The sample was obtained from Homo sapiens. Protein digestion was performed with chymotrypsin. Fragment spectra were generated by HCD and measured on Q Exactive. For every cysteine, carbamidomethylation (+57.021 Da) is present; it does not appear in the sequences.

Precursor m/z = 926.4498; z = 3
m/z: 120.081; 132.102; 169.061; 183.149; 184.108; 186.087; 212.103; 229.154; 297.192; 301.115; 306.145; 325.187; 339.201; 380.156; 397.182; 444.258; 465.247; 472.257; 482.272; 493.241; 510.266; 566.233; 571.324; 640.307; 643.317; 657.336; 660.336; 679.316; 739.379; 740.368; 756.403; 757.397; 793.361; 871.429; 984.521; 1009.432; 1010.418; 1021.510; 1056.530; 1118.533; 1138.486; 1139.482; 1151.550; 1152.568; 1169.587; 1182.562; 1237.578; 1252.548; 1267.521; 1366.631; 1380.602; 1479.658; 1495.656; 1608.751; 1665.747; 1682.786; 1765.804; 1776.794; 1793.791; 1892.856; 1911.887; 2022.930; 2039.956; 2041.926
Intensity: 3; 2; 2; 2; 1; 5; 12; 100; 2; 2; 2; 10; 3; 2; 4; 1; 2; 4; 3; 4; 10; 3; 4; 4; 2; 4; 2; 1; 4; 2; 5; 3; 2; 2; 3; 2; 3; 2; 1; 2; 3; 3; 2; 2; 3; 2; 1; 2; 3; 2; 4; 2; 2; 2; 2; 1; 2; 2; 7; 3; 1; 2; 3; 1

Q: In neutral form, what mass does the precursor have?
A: 2776.328 Da, from (m/z − 1.00728) × 3.

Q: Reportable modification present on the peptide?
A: Nope.

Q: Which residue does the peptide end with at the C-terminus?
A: It is leucine or isoleucine (L/I).

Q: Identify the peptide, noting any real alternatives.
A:
- ANPNIFVGENILEESENLHNADQPL (99%)

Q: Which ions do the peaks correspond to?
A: y2 (229.154); NP internal (212.103); PNI internal (325.187); b5 (510.266); b7 (756.403); b2 (186.087); b5-NH3 (493.241); b6 (657.336); b4 (397.182); PNIF internal (472.257); PNIFV internal (571.324); b7-NH3 (739.379); b6-NH3 (640.307); b11 (1169.587); a5 (482.272); F immonium (120.081); y3-H2O (339.201); y13 (1495.656); y1 (132.102); y12 (1366.631); b4-NH3 (380.156); b2-NH3 (169.061); GEN internal (301.115); y21-NH3^2 (1182.562); y14 (1608.751); y9 (1021.510); b11-NH3 (1152.568); NP-CO internal (184.108); y11 (1237.578)

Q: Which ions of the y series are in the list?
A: y1, y2, y9, y11, y12, y13 and y14.

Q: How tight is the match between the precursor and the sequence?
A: The m/z should be 926.4507 in theory, so the error is -1.0 ppm.